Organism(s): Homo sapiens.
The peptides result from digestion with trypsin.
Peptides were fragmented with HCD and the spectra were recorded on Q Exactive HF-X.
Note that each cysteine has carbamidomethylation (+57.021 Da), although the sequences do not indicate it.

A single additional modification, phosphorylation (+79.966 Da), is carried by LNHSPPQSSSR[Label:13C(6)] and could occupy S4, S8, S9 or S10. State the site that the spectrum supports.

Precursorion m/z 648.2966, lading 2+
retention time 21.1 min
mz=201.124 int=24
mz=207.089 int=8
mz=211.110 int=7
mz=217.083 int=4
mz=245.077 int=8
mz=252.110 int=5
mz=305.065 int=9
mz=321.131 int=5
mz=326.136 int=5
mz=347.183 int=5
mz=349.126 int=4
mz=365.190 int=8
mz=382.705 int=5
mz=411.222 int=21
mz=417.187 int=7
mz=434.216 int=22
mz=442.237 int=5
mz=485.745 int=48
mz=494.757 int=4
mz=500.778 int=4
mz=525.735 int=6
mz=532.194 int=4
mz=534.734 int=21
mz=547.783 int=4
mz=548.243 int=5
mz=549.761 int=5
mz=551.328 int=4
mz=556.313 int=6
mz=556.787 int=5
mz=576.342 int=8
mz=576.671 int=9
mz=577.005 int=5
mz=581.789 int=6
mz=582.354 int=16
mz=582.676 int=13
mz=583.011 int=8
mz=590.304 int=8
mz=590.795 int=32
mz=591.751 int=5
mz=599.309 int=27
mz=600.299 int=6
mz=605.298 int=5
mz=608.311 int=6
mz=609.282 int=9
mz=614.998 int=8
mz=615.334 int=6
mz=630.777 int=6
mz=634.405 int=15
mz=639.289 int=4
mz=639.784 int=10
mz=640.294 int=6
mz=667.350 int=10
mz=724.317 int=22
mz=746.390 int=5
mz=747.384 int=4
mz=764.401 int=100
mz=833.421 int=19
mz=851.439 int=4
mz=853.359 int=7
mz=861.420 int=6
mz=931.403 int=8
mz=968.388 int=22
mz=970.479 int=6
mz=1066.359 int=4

Ion evidence (y4+ at 442.237, y6+ at 667.350 and y7+ at 764.401) fits S4, not S8. Ion(s) y4+ at 442.237, y6+ at 667.350 and y7+ at 764.401: match for S4, no match for S9. A fit to y4+ at 442.237, y6+ at 667.350 and y7+ at 764.401 is obtained with S4 and not with S10. The modification resides on S4; written in full, LNHS[Phospho]PPQSSSR[Label:13C(6)].

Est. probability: 99%
Peaks accounted for: 764.401: y7+, 485.745: y9-H3PO4++, 599.309: precursor-H3PO4++, 434.216: b4-H3PO4+, 534.734: y9++, 833.421: y8-H3PO4+, 667.350: y6+, 639.784: precursor-NH3++, 305.065: internal-HS[Phospho], 365.190: b3+, 931.403: y8+, 211.110: b2-NH3+, 970.479: y9-H3PO4+, 525.735: y9-H2O++, 347.183: b3-H2O+, 442.237: y4+, 382.705: y7++, 746.390: y7-H2O+, 591.751: y10++, 252.110: internal-NH, 532.194: b4+, 747.384: y7-NH3+, 639.289: precursor-H2O++